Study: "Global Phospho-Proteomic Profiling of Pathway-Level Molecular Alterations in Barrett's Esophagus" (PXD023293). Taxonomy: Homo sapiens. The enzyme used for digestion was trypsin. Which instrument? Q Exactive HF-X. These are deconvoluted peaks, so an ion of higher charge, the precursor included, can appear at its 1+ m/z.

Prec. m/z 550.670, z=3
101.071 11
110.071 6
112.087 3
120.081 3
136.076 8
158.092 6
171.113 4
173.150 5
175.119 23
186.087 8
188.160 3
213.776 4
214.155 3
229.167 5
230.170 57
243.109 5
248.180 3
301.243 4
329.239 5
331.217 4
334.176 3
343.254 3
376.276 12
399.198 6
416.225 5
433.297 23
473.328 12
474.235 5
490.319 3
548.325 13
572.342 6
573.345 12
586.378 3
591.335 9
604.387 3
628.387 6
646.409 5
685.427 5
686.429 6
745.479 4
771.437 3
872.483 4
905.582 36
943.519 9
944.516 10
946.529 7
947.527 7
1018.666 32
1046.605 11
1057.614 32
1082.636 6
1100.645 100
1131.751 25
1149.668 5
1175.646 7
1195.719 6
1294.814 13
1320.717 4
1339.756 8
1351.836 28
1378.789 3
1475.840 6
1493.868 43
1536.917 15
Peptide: IGQGYLIK[TMT6plex]DGK[TMT6plex]
How sure: 99%
Alternative assignments: nothing close
Modified residues: a TMT 6/10/11-plex tag on K8 and a TMT 6/10/11-plex tag on K11
Chemical formula: C70[13C]8H130N16[15N]2O20
Calculated monoisotopic mass: 1648.9918 Da
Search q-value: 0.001
From protein: Large ribosomal subunit protein uL3 (RPL3, P39023)
Order taken from the database: none
Fragment ions: {"101.071": "Imm-Q", "136.076": "Imm-Y", "171.113": "b2", "230.170": "cleaved tag", "243.109": "int(GQG)", "334.176": "int(GYL)", "376.276": "y1", "433.297": "y2", "548.325": "y3", "586.378": "int(IK[TMT6plex]D)", "905.582": "y4", "1018.666": "y5", "1131.751": "y6", "1294.814": "y7", "1351.836": "y8", "1536.917": "y10"}